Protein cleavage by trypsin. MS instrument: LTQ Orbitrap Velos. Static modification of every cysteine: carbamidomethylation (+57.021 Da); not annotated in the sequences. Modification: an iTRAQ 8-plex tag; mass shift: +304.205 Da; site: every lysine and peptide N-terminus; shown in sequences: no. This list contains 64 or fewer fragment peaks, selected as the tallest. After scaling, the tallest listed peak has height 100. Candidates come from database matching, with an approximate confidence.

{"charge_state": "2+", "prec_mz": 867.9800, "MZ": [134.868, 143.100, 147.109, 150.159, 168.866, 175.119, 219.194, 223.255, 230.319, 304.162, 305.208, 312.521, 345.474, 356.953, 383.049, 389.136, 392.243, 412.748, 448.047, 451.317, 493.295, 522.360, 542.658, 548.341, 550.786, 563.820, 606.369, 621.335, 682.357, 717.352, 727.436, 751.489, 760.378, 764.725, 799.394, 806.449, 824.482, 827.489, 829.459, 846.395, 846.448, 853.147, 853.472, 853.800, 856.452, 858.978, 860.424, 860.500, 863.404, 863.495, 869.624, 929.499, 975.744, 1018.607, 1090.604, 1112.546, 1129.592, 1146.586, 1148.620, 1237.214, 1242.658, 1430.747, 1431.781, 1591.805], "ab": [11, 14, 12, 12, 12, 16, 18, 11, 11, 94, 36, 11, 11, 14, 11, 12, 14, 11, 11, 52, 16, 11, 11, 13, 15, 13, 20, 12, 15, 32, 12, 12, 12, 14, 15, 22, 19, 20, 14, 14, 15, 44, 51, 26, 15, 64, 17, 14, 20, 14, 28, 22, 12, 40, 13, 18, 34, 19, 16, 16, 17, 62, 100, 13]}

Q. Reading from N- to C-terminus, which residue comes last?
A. Arginine [R].

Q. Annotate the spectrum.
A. 1431.781 is b(11), 304.162 is y(2), 858.978 is parent-H2O(2+), 1018.607 is b(7), 1129.592 is y(10), 717.352 is y(6), 929.499 is y(8), 806.449 is b(5), 606.369 is b(3), 1112.546 is y(10)-NH3, 1242.658 is y(11), 493.295 is b(2), 175.119 is y(1), 799.394 is y(7)-NH3, 392.243 is b(1)

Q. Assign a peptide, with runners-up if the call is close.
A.
1) STIAQ(+0.98)LVGQLDER | 0.98

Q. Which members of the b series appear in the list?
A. b1, b2, b3, b5, b7 and b11.

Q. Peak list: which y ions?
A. y1, y2, y6, y8, y10 and y11.

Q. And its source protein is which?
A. ATP synthase subunit alpha (PTTT1_LOCUS15819, A0A8J9S2W4), residues 223 to 235; the same sequence is also encoded elsewhere (other genes: 1).